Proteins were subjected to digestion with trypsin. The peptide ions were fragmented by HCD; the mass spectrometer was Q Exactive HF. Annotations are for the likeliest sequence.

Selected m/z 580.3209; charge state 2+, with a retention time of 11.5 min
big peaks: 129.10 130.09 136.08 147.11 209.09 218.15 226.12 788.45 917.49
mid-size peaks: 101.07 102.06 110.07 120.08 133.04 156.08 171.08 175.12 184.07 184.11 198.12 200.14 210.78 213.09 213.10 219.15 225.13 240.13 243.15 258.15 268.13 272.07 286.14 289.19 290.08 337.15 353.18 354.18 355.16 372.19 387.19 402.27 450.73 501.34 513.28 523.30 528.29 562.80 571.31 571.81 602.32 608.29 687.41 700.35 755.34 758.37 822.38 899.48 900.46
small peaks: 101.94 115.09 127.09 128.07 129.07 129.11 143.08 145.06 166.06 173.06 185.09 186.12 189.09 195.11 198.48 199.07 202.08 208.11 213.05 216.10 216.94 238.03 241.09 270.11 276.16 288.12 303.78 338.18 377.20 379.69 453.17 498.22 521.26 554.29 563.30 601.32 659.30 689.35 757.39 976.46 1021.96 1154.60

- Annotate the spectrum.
  147.11 -> y1 +K; 218.15 -> y2 +A; 289.19 -> y3 +A; 402.27 -> y4 +L; 501.34 -> y5 +V; 687.41 -> y7 +GE; 788.45 -> y8 +T; 917.49 -> y9 +E; 523.30 -> y10^2+ +K; 243.15 -> b2 +NK; 372.19 -> b3 +E; 659.30 -> b6 +TGE; 758.37 -> b7 +V; 379.69 -> b7^2+; 129.10 -> y1-H2O; 130.09 -> y1-NH3; 200.14 -> y2-H2O; 899.48 -> y9-H2O; 225.13 -> b2-H2O; 226.12 -> b2-NH3; 354.18 -> b3-H2O; 355.16 -> b3-NH3; 571.31 -> precursor-H2O^2+; 571.81 -> precursor-NH3^2+; 268.13 -> internal GEV-H2O; 270.11 -> internal ETG-H2O; 286.14 -> internal GEV; 288.12 -> internal ETG; 387.19 -> internal TGEV; 102.06 -> E immonium

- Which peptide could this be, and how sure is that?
  1) NKETGEVLAAK, confident

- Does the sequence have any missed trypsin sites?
  1 found, after K2.

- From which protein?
  Titin-like isoform X3 (LOC116288075, A0A6P8HDK5, Actinia tenebrosa), residues 13904 to 13914.

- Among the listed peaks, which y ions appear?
  y1, y2, y3, y4, y5, y7, y8, y9 and y10.